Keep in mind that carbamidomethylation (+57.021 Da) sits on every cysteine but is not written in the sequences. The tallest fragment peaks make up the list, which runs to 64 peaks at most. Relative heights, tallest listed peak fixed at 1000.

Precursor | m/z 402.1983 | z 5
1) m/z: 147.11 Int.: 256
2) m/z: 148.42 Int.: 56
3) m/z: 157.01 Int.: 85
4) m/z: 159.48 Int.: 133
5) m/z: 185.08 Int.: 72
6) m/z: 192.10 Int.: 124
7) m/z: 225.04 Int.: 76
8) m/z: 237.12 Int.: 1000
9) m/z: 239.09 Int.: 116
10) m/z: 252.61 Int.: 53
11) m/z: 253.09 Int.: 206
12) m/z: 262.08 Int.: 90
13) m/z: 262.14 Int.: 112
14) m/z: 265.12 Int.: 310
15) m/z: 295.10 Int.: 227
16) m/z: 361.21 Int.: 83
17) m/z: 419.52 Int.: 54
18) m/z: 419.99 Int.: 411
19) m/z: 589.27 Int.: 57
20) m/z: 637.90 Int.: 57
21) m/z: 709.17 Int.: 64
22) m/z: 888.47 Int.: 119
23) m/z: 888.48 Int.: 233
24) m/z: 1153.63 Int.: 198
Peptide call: TYTCNVDHKPSNTKVDK
Confidence: highly likely
Modifications: only the fixed ones
Chemical formula: C84H135N25O30S
Matched intensity: 59%
Precursor neutral mass: 2005.955 Da
Peak assignments:
  147.11 y1
  237.12 a2
  253.09 internal-DH
  262.08 internal-TC
  262.14 y2
  265.12 b2
  361.21 y3
  888.48 y8
  1153.63 y10

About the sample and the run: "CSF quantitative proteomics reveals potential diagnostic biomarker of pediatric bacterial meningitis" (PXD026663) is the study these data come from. Origin (species): Homo sapiens. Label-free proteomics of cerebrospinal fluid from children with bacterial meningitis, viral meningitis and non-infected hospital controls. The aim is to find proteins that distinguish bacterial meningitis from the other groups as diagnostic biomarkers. Recorded for this sample: material: cerebrospinal fluid. Peptides were generated by digestion with trypsin. The mass spectrometer used for acquisition was Q Exactive. Charge deconvolution was applied to those fragments whose charge was readable.